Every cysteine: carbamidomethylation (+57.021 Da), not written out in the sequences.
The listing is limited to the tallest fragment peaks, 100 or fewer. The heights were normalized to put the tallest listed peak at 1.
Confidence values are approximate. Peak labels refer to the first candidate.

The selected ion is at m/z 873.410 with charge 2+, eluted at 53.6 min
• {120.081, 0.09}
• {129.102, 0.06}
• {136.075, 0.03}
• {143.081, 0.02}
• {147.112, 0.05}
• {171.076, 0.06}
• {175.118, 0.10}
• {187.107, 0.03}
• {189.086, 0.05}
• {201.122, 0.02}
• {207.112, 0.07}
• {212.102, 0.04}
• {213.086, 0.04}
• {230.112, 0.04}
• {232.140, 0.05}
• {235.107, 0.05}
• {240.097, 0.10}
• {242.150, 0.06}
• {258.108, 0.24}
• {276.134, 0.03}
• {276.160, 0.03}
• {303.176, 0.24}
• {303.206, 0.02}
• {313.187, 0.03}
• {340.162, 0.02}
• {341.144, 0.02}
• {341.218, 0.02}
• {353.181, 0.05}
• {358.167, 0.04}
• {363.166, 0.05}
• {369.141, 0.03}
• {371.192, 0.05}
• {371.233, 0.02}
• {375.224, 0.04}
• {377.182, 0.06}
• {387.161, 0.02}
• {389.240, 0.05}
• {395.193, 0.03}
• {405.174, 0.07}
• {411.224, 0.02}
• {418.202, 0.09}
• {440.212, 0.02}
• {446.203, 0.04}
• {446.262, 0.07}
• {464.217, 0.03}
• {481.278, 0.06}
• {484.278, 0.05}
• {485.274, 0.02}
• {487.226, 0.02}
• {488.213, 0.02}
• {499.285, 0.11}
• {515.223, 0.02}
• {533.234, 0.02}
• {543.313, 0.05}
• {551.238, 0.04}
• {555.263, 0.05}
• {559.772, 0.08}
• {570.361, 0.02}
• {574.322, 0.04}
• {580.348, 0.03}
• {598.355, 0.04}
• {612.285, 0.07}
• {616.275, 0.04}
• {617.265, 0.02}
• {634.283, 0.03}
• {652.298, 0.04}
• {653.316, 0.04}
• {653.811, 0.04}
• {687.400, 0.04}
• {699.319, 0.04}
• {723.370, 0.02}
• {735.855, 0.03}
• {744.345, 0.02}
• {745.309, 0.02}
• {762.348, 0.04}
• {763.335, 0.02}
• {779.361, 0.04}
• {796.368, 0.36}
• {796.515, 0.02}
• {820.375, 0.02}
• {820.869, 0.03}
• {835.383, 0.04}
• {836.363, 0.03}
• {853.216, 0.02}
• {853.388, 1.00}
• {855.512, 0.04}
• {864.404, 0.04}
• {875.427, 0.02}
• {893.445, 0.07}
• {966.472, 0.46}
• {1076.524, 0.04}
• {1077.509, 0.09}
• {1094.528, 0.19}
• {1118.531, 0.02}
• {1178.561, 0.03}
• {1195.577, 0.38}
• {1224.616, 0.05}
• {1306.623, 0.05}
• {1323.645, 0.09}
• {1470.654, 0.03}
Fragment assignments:
| m/z | ion |
|---|---|
| 175.118 | y1 +R |
| 232.140 | y2 +G |
| 303.176 | y3 +A |
| 418.202 | y4 +D |
| 555.263 | y5 +H |
| 612.285 | y6 +G |
| 699.319 | y7 +S |
| 796.368 | y8 +P |
| 853.388 | y9 +G |
| 966.472 | y10 +L |
| 1094.528 | y11 +Q |
| 1195.577 | y12 +T |
| 1323.645 | y13 +Q |
| 735.855 | y14++ +F |
| 779.361 | y15++ +S |
| 189.086 | b2 +ST |
| 551.238 | b5 +SFQ |
| 652.298 | b6 +T |
| 893.445 | b8 +QL |
| 835.383 | y9-H2O |
| 836.363 | y9-NH3 |
| 1076.524 | y11-H2O |
| 1077.509 | y11-NH3 |
| 1178.561 | y12-NH3 |
| 1306.623 | y13-NH3 |
| 653.316 | y13-H2O++ |
| 653.811 | y13-NH3++ |
| 171.076 | b2-H2O |
| 258.108 | b3-H2O |
| 405.174 | b4-H2O |
| 533.234 | b5-H2O |
| 634.283 | b6-H2O |
| 762.348 | b7-H2O |
| 875.427 | b8-H2O |
| 864.404 | precursor-H2O++ |
| 207.112 | int(SF-CO) |
| 212.102 | int(QT-H2O) |
| 230.112 | int(QT) |
| 235.107 | int(SF) |
| 242.150 | int(QL) |
| 276.134 | int(FQ) |
| 363.166 | int(SFQ) |
| 377.182 | int(FQT) |
| 120.081 | imm. F |
Suggested sequence: STSFQTQLGPSGHDAGR [0.90]
Modifications: none; Theoretical neutral mass: 1744.8129 Da; Bond coverage: 15 of 16; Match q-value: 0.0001; Protein match: BTB/POZ domain-containing protein 17 (Btbd17, Q9DB72); Protein's organism: Mus musculus; Residues whose order the peaks leave open: S1-T2

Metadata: The sample is from Mus musculus. Recorded for this sample: genotype: wild type. Protein cleavage by trypsin. The spectra come from Q Exactive Plus, and fragmentation was by HCD.